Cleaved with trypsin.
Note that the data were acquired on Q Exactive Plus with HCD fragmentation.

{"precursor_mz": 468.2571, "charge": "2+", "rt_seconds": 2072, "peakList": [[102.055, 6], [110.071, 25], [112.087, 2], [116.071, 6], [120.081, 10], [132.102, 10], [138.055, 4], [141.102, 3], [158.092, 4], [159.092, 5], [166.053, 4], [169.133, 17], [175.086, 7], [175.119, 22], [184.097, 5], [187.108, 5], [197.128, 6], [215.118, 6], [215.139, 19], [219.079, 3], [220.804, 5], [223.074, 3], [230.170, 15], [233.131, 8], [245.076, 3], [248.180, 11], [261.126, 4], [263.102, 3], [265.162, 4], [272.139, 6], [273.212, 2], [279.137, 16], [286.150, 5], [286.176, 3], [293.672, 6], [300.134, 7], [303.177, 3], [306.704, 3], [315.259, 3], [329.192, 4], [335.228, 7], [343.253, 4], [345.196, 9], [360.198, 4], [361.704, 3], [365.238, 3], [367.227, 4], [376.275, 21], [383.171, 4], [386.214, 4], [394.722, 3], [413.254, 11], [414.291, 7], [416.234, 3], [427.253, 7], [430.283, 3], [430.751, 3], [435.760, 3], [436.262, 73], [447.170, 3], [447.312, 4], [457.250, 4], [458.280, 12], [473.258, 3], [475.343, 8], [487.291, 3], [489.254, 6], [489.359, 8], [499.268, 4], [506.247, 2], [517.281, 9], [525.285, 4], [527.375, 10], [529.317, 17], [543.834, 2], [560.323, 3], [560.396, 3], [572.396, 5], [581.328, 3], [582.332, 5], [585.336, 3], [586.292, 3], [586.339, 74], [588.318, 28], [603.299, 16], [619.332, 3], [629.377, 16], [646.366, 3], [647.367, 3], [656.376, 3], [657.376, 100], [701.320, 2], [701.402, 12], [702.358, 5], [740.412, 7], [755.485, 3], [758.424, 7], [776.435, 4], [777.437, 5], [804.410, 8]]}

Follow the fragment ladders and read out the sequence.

The precursor at m/z 468.2571, charge 2+, has a neutral mass of 934.500 Da.

The b ladder begins at 1.007 (a proton) and is read from the N-terminus:
b1 345.196: +344.189 = D with the terminal +229.16
b2 458.280: +113.084 = L/I
b3 529.317: +71.037 = A
b4 586.339: +57.022 = G
b5 657.376: +71.037 = A
b6 804.410: +147.034 = M(+15.99)
Mass difference, last b ion to MH+ minus H2O: 113.09 = L/I

Matched to [TMT6plex]-DLAGAM[Oxidation]L, 934.500 Da calc. The ladders do not distinguish L from I.

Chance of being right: 99%
Explained peaks: y1 132.102 | y2-CH4SO 215.139 | intact tag 230.170 | y2-H2O 261.126 | y2 279.137 | y3-CH4SO 286.176 | b1 345.196 | a2 430.283 | b2 458.280 | b3 529.317 | b4 586.339 | a5 629.377 | b5 657.376 | b6-CH4SO 740.412 | b6 804.410